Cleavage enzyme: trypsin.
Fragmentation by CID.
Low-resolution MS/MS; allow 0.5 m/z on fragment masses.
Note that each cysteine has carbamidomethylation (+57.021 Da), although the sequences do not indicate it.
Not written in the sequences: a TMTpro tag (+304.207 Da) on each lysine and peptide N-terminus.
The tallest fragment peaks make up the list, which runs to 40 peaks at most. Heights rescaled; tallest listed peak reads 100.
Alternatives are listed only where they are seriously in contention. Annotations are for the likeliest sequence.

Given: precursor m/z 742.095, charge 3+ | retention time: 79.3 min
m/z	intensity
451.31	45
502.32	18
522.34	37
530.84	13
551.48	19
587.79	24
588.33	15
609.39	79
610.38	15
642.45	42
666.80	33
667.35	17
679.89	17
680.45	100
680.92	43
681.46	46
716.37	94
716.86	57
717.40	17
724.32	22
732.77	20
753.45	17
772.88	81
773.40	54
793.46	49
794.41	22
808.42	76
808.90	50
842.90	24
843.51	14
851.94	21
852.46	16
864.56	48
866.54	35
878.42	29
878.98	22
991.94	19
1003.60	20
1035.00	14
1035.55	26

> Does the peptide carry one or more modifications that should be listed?
No modifications to list.

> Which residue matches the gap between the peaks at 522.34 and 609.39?
The peaks are 87.05 apart, matching serine (S) with residue mass 87.03.

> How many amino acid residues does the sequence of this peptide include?
Residue count: 16.

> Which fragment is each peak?
451.31 y1
502.32 b6++
522.34 y2
530.84 b7++
587.79 b9++
609.39 y3
610.38 y3 isotope
679.89 y11++
680.45 y4
680.92 b10++
716.37 b11++
753.45 b4
772.88 b12++
793.46 y5
794.41 y5 isotope
808.42 b13++
851.94 b14++
864.56 y6
866.54 b5
1003.60 b6

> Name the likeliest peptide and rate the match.
SVVYIHGGGWALASAK
Estimated confidence: very high